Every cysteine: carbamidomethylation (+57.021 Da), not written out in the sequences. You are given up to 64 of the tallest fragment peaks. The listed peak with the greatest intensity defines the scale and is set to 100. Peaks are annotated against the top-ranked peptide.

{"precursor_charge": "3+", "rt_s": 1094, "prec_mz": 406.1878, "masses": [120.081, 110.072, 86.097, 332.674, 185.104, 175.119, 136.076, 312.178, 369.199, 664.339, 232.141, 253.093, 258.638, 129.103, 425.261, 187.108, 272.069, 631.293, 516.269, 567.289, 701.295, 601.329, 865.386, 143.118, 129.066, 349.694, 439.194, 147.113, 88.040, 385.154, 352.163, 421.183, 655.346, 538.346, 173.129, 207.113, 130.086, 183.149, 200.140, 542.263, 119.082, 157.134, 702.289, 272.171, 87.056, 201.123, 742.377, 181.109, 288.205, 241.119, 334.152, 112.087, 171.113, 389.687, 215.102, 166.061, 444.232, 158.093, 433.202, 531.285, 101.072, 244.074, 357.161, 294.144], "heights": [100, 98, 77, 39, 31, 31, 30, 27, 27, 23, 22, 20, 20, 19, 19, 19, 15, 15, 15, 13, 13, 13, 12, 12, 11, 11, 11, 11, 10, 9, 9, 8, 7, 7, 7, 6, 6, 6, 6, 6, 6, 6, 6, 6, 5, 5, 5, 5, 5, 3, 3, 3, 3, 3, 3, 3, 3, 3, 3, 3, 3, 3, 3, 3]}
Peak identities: D immonium (88.040) | H immonium (110.072) | R-NH3 immonium (112.087) | F immonium (120.081) | y1-NH3 (158.093) | y1 (175.119) | y3++ (185.104) | VS internal (187.108) | DV internal (215.102) | y2 (232.141) | b2 (253.093) | y4++ (258.638) | b3-H2O (334.152) | b3 (352.163) | y3 (369.199) | y6++ (389.687) | b4-H2O (421.183) | y7++ (433.202) | b4 (439.194) | y4 (516.269) | y5 (631.293) | b6 (701.295)
Leading candidate: HDVSFDFHGR [very high, 99%]
PTMs: none | Calculated mass: 1215.5421 Da | Mass error: -0.5 ppm | Share of listed intensity explained: 50%

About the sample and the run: Taxon: Homo sapiens. Recorded for this sample: run type: fraction series; strain: Hep3B; material: cells; health: hepatocellular carcinoma; method: Q Exactive, data-dependent LC-MS/MS; fraction: fraction 2. Fragmentation mode: HCD.